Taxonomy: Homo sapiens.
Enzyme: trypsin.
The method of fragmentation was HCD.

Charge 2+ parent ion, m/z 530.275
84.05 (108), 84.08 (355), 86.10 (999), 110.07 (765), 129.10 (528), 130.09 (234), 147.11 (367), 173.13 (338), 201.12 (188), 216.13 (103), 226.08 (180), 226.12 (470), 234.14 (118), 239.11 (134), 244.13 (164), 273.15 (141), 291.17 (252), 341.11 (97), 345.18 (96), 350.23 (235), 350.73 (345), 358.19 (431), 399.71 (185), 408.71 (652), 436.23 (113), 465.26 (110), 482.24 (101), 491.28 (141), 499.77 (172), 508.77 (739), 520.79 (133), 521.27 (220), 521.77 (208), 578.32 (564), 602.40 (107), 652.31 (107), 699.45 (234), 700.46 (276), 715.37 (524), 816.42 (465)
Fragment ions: y1 = 147.11, y2 = 234.14, y3 = 291.17, y5 = 491.28, y6 = 578.32, y7 = 715.37, y7²⁺ = 358.19, y8 = 816.42, y8²⁺ = 408.71, y9²⁺ = 465.26, b2 = 244.13, b3 = 345.18, b4 = 482.24, y1-H2O = 129.10, y1-NH3 = 130.09, y8-H2O²⁺ = 399.71, b2-H2O = 226.12, b6-H2O = 652.31, a2 = 216.13, prec-H2O²⁺ = 521.27, prec-NH3²⁺ = 521.77, int. TV-CO = 173.13, int. TV = 201.12, int. TH = 239.11, immonium K-NH3 = 84.08, immonium L/I = 86.10, immonium H = 110.07
ID: [+43.0058]-SITHSTVGSK
How sure: 99%
Elemental formula: C43H74N14O17; Monoisotopic mass: 1058.5356 Da; Share of listed intensity explained: 75%; Precursor neutral mass: 1058.535 Da; Residues the ladder does not order: T6-V7